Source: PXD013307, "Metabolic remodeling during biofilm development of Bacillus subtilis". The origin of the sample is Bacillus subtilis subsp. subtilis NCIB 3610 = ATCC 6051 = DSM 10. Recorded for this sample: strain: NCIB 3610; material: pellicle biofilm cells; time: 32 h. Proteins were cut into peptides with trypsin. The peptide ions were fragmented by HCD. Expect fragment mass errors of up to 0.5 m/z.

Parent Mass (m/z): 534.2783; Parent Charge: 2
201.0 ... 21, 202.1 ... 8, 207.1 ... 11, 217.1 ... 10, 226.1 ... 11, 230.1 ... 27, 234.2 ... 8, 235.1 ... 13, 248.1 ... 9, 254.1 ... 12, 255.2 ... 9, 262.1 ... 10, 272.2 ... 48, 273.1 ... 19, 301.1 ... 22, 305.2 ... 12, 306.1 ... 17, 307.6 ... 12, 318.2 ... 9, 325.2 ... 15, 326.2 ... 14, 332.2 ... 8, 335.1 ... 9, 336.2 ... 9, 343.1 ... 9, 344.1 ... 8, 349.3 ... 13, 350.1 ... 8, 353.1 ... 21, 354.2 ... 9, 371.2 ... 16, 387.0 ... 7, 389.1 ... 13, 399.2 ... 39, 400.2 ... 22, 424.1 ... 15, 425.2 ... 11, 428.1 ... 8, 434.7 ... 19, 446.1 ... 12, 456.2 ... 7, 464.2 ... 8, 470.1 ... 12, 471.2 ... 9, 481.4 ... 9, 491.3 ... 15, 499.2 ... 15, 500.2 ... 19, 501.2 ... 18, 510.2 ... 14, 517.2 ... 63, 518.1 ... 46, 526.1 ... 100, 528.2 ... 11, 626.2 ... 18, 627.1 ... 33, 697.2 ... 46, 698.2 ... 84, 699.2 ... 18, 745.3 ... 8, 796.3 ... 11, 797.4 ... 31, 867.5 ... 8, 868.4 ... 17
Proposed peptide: EAAVAVQHDK
Match confidence: 99%
Elemental formula: C45H74N14O16 | Theoretical neutral mass: 1066.5407 Da | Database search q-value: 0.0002 | From protein: Plipastatin synthase subunit A (ppsA, P39845) | Protein's organism: Bacillus subtilis
What each peak is:
201.0 → b2
254.1 → b3-H2O
262.1 → y2
272.2 → b3
343.1 → a4
349.3 → y6++
353.1 → b4-H2O
371.2 → b4
399.2 → y3
424.1 → b5-H2O
510.2 → y4-NH3
526.1 → prec-NH3++
626.2 → y5
697.2 → y6
796.3 → y7
867.5 → y8